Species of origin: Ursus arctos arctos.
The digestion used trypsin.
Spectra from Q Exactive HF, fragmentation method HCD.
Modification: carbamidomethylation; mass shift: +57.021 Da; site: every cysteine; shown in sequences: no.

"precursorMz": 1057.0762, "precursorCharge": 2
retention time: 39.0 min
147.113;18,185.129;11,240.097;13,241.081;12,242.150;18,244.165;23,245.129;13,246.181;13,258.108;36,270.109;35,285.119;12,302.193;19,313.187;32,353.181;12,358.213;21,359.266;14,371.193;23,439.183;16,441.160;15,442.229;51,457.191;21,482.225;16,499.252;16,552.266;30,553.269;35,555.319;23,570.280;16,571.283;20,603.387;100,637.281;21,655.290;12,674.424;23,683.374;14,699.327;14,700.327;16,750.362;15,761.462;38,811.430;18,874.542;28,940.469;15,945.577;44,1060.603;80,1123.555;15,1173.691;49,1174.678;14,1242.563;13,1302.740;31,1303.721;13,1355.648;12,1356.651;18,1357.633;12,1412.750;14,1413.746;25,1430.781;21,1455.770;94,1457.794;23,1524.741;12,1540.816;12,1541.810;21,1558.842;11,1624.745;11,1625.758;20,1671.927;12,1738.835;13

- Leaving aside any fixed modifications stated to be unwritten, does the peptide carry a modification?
  Affirmative: deamidation on N10.

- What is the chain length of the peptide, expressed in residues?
  Number of residues: 19.

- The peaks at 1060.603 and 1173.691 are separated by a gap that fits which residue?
  Observed difference: 113.088. Matching residue: leucine or isoleucine (L/I). Residue mass: 113.084.

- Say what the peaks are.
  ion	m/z
y1 +K	147.113
y2 +V	246.181
y3 +L	359.266
y5 +PF	603.387
y6 +A	674.424
y7 +S	761.462
y8 +L	874.542
y9 +A	945.577
y10 +N(deam)	1060.603
y11 +L	1173.691
y12 +E	1302.740
y13 +Q	1430.781
y14 +Q	1558.842
y15 +L	1671.927
b2 +AL	185.129
b3 +Q	313.187
b4 +E	442.229
b5 +L	555.319
b6 +Q	683.374
b7 +Q	811.430
b8 +E	940.469
y13-NH3	1413.746
y14-NH3	1541.810
internal QE-H2O	240.097
internal LQ	242.150
internal PF	245.129
internal QE	258.108
internal LQE-H2O	353.181
internal PFL	358.213
internal LQE	371.193
internal QELQ	499.252

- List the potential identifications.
  ALQELQQELN(deam)ALSAPFLVK 0.90